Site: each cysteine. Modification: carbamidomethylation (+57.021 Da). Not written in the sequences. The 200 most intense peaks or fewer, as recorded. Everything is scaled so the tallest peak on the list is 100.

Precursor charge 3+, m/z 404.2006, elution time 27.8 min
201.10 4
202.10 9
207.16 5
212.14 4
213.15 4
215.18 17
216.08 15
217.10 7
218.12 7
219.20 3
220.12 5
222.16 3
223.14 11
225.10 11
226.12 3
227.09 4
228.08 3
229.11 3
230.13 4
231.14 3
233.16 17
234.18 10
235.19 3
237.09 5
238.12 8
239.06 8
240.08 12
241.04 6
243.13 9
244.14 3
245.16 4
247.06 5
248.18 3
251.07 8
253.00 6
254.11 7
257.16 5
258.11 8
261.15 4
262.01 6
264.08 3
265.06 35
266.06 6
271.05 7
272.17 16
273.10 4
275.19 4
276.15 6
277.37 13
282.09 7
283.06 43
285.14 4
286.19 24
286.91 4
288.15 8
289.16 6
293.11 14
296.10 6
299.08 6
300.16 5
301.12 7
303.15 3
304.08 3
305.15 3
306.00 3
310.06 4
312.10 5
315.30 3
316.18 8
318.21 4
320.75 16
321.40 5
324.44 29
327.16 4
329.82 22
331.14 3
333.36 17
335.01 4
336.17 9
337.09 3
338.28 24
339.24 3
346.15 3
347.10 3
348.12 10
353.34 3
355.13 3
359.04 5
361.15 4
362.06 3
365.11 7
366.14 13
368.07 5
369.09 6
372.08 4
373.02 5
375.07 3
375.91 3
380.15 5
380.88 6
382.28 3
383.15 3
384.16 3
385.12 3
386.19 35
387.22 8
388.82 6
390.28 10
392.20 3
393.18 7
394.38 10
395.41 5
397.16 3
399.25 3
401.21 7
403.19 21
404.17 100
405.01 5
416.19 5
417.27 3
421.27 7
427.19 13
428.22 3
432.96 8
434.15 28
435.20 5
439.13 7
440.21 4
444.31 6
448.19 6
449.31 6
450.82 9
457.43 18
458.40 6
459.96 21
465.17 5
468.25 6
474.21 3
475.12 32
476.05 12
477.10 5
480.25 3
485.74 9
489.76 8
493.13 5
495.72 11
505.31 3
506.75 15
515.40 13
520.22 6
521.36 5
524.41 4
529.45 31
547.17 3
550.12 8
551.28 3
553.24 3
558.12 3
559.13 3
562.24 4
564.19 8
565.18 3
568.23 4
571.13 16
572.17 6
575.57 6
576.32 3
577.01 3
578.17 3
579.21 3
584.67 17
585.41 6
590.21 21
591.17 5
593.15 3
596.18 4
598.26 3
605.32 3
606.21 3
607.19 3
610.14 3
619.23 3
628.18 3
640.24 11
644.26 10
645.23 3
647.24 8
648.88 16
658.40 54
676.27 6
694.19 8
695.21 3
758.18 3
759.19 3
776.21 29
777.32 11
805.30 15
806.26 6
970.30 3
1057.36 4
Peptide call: YELFSHTGTR (0.99)
Modifications: none
Theoretical neutral mass: 1209.5778 Da
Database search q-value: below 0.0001
Taxon: Bacillus subtilis
Order not fixed by the main ion series: Y1-E2, T9-R10
Annotated peaks: 265.06 is a2, 276.15 is y2, 286.19 is y5^2, 293.11 is b2, 320.75 is b5^2 or y6-18^2, 329.82 is y6^2, 333.36 is y3, 434.15 is y4, 435.20 is y4 M+1, 459.96 is y8^2, 468.25 is b8^2, 571.13 is y5, 572.17 is y5 M+1, 640.24 is b5, 658.40 is y6, 805.30 is y7, 806.26 is y7 M+1

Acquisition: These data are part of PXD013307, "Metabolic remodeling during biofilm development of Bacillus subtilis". The origin of the sample is Bacillus subtilis subsp. subtilis NCIB 3610 = ATCC 6051 = DSM 10. Conditions of this sample: strain: NCIB 3610; material: pellicle biofilm cells; time: 28 h. Proteins were cut into peptides with trypsin. Fragmentation was carried out by HCD. Expect fragment mass errors of up to 0.5 m/z.